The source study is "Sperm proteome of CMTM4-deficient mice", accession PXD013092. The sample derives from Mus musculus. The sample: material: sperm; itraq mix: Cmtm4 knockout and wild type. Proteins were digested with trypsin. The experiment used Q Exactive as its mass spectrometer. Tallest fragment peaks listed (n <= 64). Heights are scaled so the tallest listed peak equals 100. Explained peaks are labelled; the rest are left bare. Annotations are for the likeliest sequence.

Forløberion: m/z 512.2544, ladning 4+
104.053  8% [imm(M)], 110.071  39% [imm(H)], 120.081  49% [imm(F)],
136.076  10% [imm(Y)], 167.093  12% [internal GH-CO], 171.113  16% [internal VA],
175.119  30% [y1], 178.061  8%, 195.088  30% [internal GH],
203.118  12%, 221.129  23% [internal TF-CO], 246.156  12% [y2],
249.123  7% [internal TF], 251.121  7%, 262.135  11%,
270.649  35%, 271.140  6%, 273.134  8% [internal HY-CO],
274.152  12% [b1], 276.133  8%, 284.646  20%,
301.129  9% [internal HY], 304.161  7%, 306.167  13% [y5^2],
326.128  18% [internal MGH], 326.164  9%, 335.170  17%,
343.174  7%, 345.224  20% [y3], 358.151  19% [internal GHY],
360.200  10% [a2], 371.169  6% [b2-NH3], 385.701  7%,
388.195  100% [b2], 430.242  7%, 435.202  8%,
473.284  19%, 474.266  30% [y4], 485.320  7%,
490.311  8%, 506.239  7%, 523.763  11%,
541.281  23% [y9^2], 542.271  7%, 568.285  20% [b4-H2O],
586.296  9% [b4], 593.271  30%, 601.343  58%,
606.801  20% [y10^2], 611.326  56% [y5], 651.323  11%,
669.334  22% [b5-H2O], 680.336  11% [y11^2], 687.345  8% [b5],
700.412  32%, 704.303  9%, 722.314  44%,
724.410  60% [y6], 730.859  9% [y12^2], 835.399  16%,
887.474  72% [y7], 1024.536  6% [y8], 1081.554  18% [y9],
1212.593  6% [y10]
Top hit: (itraq4)-ENPTTFMGHYLHEVAR (almost certain)
Chemical formula: C88[13C]3H136N25[15N]O26S
Calculated mass: 2044.9911 Da
Mass error: -1.3 ppm
Share of listed intensity explained: 66%
Cleavages seen: 14 of 15
Protein match: Albumin (Alb, P07724)
Location: 153-168
Protein's organism: Mus musculus
Observed mass: 2044.988 Da
Residues the ladder does not order: P3-T4